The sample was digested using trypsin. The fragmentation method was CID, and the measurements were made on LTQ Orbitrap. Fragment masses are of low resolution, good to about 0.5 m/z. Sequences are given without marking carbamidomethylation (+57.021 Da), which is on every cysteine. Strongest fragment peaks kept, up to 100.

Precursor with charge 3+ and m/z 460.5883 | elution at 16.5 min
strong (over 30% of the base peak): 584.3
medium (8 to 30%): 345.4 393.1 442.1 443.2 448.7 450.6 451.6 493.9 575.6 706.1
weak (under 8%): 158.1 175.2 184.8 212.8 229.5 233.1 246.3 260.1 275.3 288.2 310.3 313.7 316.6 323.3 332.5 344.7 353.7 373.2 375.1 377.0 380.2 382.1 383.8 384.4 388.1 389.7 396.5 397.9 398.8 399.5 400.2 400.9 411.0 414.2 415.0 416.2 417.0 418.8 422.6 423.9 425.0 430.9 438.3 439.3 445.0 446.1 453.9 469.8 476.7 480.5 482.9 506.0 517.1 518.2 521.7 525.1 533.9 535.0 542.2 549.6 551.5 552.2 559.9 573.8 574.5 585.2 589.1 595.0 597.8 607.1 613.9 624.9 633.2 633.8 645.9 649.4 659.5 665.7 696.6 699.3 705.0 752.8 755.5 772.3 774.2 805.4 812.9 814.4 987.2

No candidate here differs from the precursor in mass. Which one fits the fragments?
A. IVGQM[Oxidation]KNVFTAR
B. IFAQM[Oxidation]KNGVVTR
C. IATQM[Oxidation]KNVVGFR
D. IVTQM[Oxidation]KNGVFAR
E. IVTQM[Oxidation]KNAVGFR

D. b and y ions matched to peaks: 9 for A, 10 for B, 6 for C, 18 for D and 14 for E.

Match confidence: 99%
Fragment annotation: y3 = 393.1 | b4 = 442.1 | b9²⁺ = 493.9 | y10-H2O²⁺ or y10-NH3²⁺ = 575.6 | y10²⁺ = 584.3 | y11²⁺ = 633.8